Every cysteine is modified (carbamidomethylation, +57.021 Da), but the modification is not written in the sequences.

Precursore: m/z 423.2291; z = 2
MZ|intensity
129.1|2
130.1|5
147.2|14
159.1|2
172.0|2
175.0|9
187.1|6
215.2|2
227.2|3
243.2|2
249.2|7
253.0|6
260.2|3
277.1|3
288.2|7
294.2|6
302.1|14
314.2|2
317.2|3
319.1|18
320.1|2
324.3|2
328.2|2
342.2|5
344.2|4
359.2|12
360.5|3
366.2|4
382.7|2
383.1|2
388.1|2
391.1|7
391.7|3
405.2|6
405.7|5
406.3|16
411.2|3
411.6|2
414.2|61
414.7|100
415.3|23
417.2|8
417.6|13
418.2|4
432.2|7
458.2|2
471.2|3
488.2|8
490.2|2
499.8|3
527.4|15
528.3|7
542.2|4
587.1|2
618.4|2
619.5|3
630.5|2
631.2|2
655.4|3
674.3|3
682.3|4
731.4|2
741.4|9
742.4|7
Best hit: NGM[+15.9949]IPGIK (99%)
Mods: oxidation on M3; Formula: C36H64N10O11S; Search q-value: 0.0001; Protein: fructose-bisphosphate aldolase (AB1Y20_017193, A0AB34IAX9); Organism: Prymnesium parvum; Residues the ladder does not order: none
Ions assigned: y1+ 147.2, y2+ 260.2, y3+ 317.2, y5+ 527.4, y6+ 674.3, y7+ 731.4, b2+ 172.0, b3+ 319.1, b4+ 432.2, y1-H2O+ 129.1, y1-NH3+ 130.1, y2-NH3+ 243.2, b3-NH3+ 302.1, b7-NH3+ 682.3, p-H2O++ 414.7, y5+ isotope 528.3

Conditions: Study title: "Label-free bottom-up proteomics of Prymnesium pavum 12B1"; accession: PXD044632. The sample material stems from Prymnesium parvum. Sample details: strain: 12B1; material: lyophilized cell pellet; extract: tryptic peptides (urea/SDS lysate). enzyme=trypsin. The spectra come from Orbitrap Fusion, and fragmentation was by CID. Fragment m/z values are accurate only to about 0.5.